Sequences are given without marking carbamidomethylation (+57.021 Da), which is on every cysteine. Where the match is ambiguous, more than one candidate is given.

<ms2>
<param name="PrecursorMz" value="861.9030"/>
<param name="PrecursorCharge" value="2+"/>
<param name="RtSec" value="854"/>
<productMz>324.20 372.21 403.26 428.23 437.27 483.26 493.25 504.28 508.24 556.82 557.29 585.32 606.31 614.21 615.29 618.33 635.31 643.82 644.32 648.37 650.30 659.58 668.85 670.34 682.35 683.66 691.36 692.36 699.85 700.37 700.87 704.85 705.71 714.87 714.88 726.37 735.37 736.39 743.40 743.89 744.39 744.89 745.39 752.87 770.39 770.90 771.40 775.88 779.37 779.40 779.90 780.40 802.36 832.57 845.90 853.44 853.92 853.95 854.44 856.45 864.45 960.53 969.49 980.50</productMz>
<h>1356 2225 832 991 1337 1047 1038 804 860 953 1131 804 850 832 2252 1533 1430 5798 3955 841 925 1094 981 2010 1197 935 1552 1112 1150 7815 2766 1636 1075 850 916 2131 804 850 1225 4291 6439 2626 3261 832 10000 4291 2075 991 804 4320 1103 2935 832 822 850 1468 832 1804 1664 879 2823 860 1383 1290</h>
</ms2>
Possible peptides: {"SFHNEKPETESLSAF": "99%"}
Modifications: none | Molecular formula: C76H111N19O27 | Calculated mass: 1721.7897 Da | Precursor mass error: +1.0 ppm | Matched intensity: 29% | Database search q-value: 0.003 | Protein: Malate dehydrogenase, peroxisomal (MDH3, P32419) | Measured neutral mass: 1721.791 Da | Cleavage: one end was not made by the enzyme | Order not fixed by the main ion series: S1-H3, N4-E5, P7-E8, T9-S11
Ions assigned: y3 = 324.20, b3 = 372.21, y4 = 437.27, b5 = 615.29, b11++ = 643.82, b12++ = 700.37, b6-NH3 = 726.37, b6 = 743.40, b13++ = 743.89, b14++ = 779.40, b8 = 969.49, y9 = 980.50

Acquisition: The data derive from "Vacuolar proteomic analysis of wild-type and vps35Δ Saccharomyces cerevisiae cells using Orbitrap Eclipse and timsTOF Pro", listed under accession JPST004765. Sample source (organism): Saccharomyces cerevisiae. Conditions of this sample: strain: BY4741; material: isolated vacuoles; genotype: wild type; time: stationary phase. Digestion: trypsin. Fragments were measured at unit resolution, so match them within 0.5 m/z.